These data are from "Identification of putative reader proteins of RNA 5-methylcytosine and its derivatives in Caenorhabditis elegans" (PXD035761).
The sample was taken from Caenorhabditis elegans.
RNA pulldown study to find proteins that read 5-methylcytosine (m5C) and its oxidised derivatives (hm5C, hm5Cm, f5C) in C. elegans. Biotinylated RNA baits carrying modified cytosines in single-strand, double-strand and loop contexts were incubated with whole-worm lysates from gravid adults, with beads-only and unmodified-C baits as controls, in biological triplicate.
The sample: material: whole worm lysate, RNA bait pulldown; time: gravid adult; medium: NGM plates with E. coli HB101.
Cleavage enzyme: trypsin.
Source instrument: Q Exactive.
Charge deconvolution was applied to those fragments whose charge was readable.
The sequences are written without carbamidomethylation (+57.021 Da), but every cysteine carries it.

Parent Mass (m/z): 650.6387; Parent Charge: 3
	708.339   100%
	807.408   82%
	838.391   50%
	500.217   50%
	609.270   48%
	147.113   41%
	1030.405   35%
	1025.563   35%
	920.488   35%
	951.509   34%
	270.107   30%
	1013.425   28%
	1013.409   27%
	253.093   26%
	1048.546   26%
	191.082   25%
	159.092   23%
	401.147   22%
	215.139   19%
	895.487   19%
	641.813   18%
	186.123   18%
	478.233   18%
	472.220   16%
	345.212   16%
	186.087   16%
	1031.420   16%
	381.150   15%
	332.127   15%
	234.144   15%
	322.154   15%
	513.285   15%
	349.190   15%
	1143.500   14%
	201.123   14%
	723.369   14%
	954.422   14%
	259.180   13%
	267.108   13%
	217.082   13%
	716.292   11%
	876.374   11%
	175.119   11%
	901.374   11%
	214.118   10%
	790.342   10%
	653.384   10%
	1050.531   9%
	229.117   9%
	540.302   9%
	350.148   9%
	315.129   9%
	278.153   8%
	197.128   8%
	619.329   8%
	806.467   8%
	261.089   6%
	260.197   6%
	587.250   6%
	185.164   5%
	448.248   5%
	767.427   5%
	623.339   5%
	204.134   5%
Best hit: PGDMVSEGQELVVMEAMK
Probability correct: 0.99
Error: -0.1 ppm | Share of listed intensity explained: 48% | Cleavages seen: 14 of 17 | Stretches of unproven order: P1-D3, G8-Q9
Annotated peaks: y1+ = 147.113; int. GQ = 186.087; int. SE = 217.082; int. ME = 261.089; b3+ = 270.107; y2+ = 278.153; int. EGQ = 315.129; int. MEA = 332.127; y3+ = 349.190; b4+ = 401.147; a5+ = 472.220; y4+ = 478.233; b5+ = 500.217; b6+ = 587.250; y5+ = 609.270; y6+ = 708.339; b7+ = 716.292; y7+ = 807.408; b9+ = 901.374; y8+ = 920.488; b10+ = 1030.405; b11+ = 1143.500